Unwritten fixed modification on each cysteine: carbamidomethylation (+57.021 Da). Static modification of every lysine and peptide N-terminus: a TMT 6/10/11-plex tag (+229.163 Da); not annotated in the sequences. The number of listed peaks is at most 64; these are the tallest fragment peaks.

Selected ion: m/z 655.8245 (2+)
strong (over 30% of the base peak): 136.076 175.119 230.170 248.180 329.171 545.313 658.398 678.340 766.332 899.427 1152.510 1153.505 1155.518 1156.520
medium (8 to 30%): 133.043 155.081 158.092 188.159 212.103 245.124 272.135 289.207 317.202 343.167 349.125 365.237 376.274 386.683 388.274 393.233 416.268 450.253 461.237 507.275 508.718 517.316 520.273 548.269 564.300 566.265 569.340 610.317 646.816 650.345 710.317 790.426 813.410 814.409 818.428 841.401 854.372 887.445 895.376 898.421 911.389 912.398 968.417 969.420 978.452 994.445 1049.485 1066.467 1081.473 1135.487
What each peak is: 175.12 = y1 +R; 766.33 = y6; 895.38 = y7 +E; 994.45 = y8 +V; 317.20 = b1 +S; 416.27 = b2 +V; 545.31 = b3 +E; 658.40 = b4 +L; 818.43 = b5 +C; 978.45 = b6 +C; 1049.49 = b7 +A; 158.09 = y1-NH3; 245.12 = y2-NH3; 289.21 = a1; 388.27 = a2; 517.32 = a3; 646.82 = prec-H2O^2+; 133.04 = imm(C(cam)); 230.17 = tag ion
First choice: SVELCCASR
Reliability: 0.99
Close rivals: -
Modified residues: only the fixed ones
Molecular formula: C49[13C]4H92N15[15N]O18S2
Calculated monoisotopic mass: 1309.6321 Da
Precursor mass error: +1.8 ppm
Share of listed intensity explained: 32%
Backbone bonds with an ion: 8 of 8
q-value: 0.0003
Protein match: Centrosomal protein of 170 kDa protein B (CEP170B, Q9Y4F5)
Taxon: Homo sapiens
Neutral mass: 1309.634 Da

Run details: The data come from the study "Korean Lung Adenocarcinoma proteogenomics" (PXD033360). The origin of the sample is Homo sapiens. Enzyme: trypsin. The instrument in this experiment was Q Exactive; ions were fragmented by HCD.